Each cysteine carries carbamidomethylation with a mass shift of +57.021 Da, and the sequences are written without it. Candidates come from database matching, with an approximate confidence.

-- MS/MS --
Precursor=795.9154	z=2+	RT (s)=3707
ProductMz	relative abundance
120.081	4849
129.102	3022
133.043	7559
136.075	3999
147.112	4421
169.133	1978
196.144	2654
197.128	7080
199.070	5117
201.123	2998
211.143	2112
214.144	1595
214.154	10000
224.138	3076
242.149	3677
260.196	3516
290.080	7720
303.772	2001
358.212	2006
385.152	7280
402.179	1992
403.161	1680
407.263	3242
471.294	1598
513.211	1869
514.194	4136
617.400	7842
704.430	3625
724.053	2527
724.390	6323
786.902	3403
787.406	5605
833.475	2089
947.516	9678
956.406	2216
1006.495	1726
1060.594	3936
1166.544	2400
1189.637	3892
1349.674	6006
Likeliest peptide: QLCEINESPLFLK
Confidence: 0.99
Mods: only the fixed ones | Mass error: +2.5 ppm | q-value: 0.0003 | Precursor neutral mass: 1589.816 Da
Fragment annotation: imm. F 120.08, y1-18 129.10, imm. C(cam) 133.04, y1 147.11, int PL 211.14, a2 214.15, b2-18 224.14, b2 242.15, y2 260.20, int CE 290.08, int PLF 358.21, b3-17 385.15, b3 402.18, int LCE 403.16, y3 407.26, int PLFL 471.29, b4-18 513.21, b4-17 514.19, y5 617.40, y6 704.43, parent-18^2+ 786.90, parent-18^2+ isotope 787.41, y7 833.48, y8 947.52, b8-18 956.41, y9 1060.59, b10-18 1166.54, y10 1189.64, y11 1349.67

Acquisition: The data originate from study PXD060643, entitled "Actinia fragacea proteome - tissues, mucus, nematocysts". This sample is of Actinia fragacea origin. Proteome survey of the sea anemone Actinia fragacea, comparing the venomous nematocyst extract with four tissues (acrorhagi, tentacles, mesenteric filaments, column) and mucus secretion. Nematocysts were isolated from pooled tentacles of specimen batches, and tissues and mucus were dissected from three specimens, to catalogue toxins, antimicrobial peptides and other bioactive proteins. Proteins were subjected to digestion with trypsin. Recorded on Q Exactive HF.